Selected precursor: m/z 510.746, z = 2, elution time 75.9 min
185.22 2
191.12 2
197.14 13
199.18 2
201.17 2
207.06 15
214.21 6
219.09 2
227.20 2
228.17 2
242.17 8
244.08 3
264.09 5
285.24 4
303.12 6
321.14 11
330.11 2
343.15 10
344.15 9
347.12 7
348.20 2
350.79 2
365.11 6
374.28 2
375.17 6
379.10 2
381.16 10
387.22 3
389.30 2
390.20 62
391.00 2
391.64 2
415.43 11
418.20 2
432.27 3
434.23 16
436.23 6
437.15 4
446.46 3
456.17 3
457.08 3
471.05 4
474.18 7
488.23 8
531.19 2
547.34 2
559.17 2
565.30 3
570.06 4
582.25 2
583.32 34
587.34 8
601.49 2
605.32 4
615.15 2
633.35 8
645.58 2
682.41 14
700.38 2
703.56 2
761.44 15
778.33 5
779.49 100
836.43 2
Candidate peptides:
1) VNEMIIGGGM, probability 99%
Molecular formula: C42H73N11O14S2
Calculated monoisotopic mass: 1019.4780 Da
Intensity explained: 24%
Taxon: Mus musculus
Neutral mass: 1019.477 Da
Stretches of unproven order: V1-N2, G9-M10
What each peak is:
b2-NH3 197.14
y2 207.06
b2 214.21
y3 264.09
y4-H2O 303.12
y4 321.14
b3 343.15
y5 434.23
b4-H2O 456.17
b4-NH3 457.08
b4 474.18
b5 587.34
b6-H2O 682.41
b6 700.38

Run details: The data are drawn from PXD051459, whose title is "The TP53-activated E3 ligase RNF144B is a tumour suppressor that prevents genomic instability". The sample was prepared from Mus musculus. Sample conditions: material: oncogene-expressing (E1A, HRas G12V) mouse embryonic fibroblasts; genotype: control shRNA (Renilla); medium: DMEM with 10% FBS. Proteins were digested with trypsin. Spectra were acquired by HCD fragmentation; the instrument was Orbitrap Eclipse. Fragment m/z values are accurate only to about 0.5.